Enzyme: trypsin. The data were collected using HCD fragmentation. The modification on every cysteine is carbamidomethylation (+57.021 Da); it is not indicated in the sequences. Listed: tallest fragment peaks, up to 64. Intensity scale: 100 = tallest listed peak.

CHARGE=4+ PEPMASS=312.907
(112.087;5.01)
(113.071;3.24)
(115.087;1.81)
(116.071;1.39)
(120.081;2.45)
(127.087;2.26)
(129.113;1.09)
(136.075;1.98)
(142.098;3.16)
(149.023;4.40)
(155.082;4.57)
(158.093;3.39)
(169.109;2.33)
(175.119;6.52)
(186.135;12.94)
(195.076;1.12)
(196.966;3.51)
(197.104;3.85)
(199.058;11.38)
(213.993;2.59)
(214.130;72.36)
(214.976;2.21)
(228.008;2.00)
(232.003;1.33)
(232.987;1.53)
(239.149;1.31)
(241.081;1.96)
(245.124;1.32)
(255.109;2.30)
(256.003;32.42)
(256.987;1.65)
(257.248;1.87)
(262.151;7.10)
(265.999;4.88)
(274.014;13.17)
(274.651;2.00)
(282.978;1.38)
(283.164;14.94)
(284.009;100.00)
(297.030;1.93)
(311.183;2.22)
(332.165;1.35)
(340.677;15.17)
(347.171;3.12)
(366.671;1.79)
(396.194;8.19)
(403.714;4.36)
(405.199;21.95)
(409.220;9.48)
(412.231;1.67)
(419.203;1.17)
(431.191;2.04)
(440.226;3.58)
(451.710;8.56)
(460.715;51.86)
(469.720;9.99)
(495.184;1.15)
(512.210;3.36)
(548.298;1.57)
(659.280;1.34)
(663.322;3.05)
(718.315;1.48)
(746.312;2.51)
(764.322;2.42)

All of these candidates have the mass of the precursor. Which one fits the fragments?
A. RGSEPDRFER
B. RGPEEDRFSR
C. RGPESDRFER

Choice B (RGPEEDRFSR).

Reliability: 99%
Assignments:
175.119  y1
262.151  y2
409.220  y3
283.164  y4++
340.677  y5++
405.199  y6++
469.720  y7++
214.130  b2
311.183  b3
440.226  b4
158.093  y1-NH3
245.124  y2-NH3
548.298  y4-NH3
274.651  y4-NH3++
663.322  y5-NH3
332.165  y5-NH3++
396.194  y6-H2O++
460.715  y7-H2O++
197.104  b2-NH3
129.113  a1
186.135  a2
412.231  a4
127.087  internal-GP-CO
155.082  internal-GP
419.203  internal-DRF
112.087  immonium R-NH3
120.081  immonium F